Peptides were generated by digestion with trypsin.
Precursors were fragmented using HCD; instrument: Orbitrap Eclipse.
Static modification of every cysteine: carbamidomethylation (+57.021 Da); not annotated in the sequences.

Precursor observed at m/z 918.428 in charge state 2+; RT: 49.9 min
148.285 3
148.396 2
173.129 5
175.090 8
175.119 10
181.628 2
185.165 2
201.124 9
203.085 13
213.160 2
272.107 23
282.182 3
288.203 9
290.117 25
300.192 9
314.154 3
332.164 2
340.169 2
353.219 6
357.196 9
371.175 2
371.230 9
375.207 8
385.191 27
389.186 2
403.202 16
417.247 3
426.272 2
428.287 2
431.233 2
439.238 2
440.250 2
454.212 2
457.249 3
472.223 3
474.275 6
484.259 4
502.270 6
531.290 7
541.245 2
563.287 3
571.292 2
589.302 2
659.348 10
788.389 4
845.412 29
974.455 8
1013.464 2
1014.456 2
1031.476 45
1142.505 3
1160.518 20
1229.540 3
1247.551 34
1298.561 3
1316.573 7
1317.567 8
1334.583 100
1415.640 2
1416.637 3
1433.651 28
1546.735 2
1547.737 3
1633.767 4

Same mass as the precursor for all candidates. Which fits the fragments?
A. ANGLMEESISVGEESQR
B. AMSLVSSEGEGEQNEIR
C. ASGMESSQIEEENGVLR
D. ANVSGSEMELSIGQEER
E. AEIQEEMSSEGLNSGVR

Answer: B
In terms of matched b and y ions, the counts are 1 for A, 20 for B, 2 for C, 1 for D and 1 for E.

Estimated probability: 99%
Explained peaks: y(12) = 1334.583 | y(9) = 1031.476 | y(11) = 1247.551 | y(7) = 845.412 | y(13) = 1433.651 | b(4)-H2O = 385.191 | b(3) = 290.117 | b(3)-H2O = 272.107 | y(10) = 1160.518 | b(4) = 403.202 | b(2) = 203.085 | y(1) = 175.119 | y(5) = 659.348 | y(2) = 288.203 | int(SL) = 201.124 | int(SLV) = 300.192 | y(8) = 974.455 | a(4) = 375.207 | a(2) = 175.090 | y(12)-NH3 = 1317.567 | y(12)-H2O = 1316.573 | y(4) = 531.290 | a(5) = 474.275 | b(5) = 502.270 | int(SL-CO) = 173.129 | y(15) = 1633.767 | y(6) = 788.389 | b(5)-H2O = 484.259 | int(MSL-H2O) = 314.154 | y(3) = 417.247 | y(10)-H2O = 1142.505 | int(SLV-H2O) = 282.182 | y(11)-H2O = 1229.540 | y(13)-NH3 = 1416.637 | y(14) iso1 = 1547.737 | int(MSL) = 332.164 | b(6) = 589.302 | y(9)-NH3 = 1014.456 | int(LV-CO) = 185.165 | y(14) = 1546.735 | int(LV) = 213.160 | y(13)-H2O = 1415.640 | b(6)-H2O = 571.292 | y(9)-H2O = 1013.464 | int(MSLV) = 431.233